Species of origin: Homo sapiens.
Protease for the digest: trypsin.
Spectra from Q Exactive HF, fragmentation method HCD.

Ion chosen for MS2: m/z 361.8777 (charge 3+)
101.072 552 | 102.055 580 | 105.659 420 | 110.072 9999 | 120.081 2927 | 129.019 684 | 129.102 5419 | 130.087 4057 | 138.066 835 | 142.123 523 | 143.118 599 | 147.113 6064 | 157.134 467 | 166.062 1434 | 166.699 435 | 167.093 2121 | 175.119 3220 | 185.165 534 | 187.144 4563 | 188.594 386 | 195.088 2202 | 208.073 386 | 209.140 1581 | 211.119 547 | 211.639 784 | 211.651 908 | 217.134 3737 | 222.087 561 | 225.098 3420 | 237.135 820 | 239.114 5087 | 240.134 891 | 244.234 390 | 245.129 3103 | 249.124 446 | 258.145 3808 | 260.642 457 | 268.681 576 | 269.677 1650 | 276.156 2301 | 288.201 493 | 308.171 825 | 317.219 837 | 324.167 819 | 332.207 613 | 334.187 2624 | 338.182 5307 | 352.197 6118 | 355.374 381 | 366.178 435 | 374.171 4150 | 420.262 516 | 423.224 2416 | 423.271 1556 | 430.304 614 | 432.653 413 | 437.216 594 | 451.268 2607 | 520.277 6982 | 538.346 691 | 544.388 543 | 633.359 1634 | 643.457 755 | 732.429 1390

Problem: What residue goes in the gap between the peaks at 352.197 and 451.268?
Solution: Taking the difference yields 99.071, in agreement with valine (V), residue mass 99.068.

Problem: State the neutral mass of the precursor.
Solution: Neutral mass: 1082.611 Da; formula: (m/z − 1.00728) × 3.

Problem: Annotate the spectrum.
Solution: [(102.06, "imm(E)"), (110.07, "imm(H)"), (120.08, "imm(F)"), (129.10, "y1-H2O"), (130.09, "y1-NH3"), (147.11, "y1"), (187.14, "a2"), (209.14, "int. HV-CO"), (211.12, "int. TH-CO"), (217.13, "b4-H2O++"), (237.14, "int. HV"), (239.11, "int. TH"), (245.13, "int. PF"), (258.15, "y2-H2O"), (260.64, "y4++"), (276.16, "y2"), (334.19, "b3-H2O"), (338.18, "int. THV"), (352.20, "b3"), (374.17, "int. PFE"), (423.22, "y3"), (423.27, "a4"), (451.27, "b4"), (520.28, "y4"), (633.36, "y5"), (732.43, "y6")]

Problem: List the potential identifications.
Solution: ITHVLPFEK (prob. 99%)

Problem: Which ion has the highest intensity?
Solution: The peak at m/z 110.072 is assigned to imm(H), which represents the immonium ion of histidine.

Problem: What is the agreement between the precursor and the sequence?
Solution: Calculated m/z: 361.8781; error: -1.1 ppm.